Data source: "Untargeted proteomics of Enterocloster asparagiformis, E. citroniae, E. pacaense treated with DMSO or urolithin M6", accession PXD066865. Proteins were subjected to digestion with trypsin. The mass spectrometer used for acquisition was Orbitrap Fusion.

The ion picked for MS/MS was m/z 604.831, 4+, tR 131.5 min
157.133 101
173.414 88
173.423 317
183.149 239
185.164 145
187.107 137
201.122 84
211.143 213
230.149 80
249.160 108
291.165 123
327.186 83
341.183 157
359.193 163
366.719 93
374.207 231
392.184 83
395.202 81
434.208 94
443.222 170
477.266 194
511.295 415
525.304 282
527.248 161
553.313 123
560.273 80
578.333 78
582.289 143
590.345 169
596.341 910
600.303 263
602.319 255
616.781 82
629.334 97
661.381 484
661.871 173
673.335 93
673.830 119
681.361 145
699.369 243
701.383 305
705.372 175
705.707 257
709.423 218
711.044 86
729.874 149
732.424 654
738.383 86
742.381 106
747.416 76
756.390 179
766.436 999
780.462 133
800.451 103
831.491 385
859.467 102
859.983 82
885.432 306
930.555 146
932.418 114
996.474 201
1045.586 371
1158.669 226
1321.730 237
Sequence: TKEPGSVGEPLYLDVVAALK(cm)GSK
Reliability: 0.70
Neutral mass: 2415.295 Da
Matched peaks: 766.436 -> y14++, 732.424 -> y7, 661.381 -> y6, 511.295 -> y14+++, 831.491 -> y8, 1045.586 -> y10, 885.432 -> b9, 701.383 -> int. PLYLDV, 600.303 -> b6, 602.319 -> int. PLYLD, 699.369 -> b7, 183.149 -> int. PL-CO, 1321.730 -> y12, 374.207 -> int. PLY, 1158.669 -> y11, 211.143 -> int. PL, 477.266 -> y4, 756.390 -> b8, 443.222 -> b9++, 590.345 -> y5, 359.193 -> b3, 527.248 -> int. PGSVGE, 341.183 -> b3-H2O, 930.555 -> y9, 681.361 -> b7-H2O, 582.289 -> b6-H2O, 187.107 -> int. SV, 291.165 -> y3, 859.467 -> y16++, 434.208 -> b9-H2O++, 366.719 -> y7++, 738.383 -> b8-H2O, 392.184 -> int. YLD, 230.149 -> b2